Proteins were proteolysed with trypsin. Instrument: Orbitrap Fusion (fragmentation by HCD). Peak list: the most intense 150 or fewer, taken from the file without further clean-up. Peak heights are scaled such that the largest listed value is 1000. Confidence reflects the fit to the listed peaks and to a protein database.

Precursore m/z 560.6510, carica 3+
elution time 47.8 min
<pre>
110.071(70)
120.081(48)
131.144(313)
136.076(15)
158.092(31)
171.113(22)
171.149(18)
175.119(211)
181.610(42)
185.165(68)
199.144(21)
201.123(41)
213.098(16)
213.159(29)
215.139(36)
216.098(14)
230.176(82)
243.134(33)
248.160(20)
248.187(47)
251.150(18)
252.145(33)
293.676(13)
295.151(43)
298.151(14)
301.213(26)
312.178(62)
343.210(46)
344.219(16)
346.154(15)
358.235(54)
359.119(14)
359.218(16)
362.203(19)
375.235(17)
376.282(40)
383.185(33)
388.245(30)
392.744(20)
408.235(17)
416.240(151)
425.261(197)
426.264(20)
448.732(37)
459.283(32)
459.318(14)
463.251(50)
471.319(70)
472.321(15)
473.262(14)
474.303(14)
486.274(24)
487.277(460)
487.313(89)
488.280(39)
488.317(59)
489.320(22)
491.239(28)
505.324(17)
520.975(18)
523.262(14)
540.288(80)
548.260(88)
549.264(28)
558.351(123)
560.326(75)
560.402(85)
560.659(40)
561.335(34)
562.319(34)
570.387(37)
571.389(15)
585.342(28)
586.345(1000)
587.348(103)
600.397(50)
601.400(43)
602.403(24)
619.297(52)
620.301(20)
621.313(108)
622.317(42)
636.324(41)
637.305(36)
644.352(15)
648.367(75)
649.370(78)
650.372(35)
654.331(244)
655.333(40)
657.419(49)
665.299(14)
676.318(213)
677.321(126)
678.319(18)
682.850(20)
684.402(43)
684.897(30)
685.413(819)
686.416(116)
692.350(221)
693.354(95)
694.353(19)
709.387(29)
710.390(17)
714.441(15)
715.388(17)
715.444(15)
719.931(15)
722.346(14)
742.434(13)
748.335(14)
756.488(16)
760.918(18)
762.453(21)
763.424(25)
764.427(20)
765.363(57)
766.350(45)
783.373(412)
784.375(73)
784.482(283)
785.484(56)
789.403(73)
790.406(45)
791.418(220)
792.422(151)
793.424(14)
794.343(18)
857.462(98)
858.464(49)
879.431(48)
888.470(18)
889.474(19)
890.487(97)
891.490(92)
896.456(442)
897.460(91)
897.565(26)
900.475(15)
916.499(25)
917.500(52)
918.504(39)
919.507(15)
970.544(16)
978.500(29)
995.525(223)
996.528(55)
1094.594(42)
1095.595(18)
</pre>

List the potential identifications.
[TMT6plex]-ADAVVVLENDLHR
Confidence: high

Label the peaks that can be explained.
Imm-H = 110.071 | tag reporter = 131.144 | y1-NH3 = 158.092 | int. AV = 171.113 | int. VV-CO = 171.149 | y1 = 175.119 | int. VL-CO = 185.165 | int. VV = 199.144 | int. VL = 213.159 | int. LE-CO = 215.139 | int. LE = 243.134 | int. LH = 251.150 | y2-NH3 = 295.151 | y2 = 312.178 | int. END = 359.119 | y6-H2O++ = 383.185 | y3-NH3 = 408.235 | y3 = 425.261 | y3 isotope = 426.264 | y7++ = 448.732 | y4-NH3 = 523.262 | y4 = 540.288 | b4 = 586.345 | b4 isotope = 587.348 | y5-H2O = 636.324 | y5-NH3 = 637.305 | y5 = 654.331 | y5 isotope = 655.333 | b5 = 685.413 | b5 isotope = 686.416 | y6-H2O = 765.363 | y6-NH3 = 766.350 | y6 = 783.373 | y6 isotope = 784.375 | b6 = 784.482 | b6 isotope = 785.484 | y7-NH3 = 879.431 | y7 = 896.456 | y7 isotope = 897.460 | b7 = 897.565 | y8-NH3 = 978.500 | y8 = 995.525 | y8 isotope = 996.528 | y9 = 1094.594 | y9 isotope = 1095.595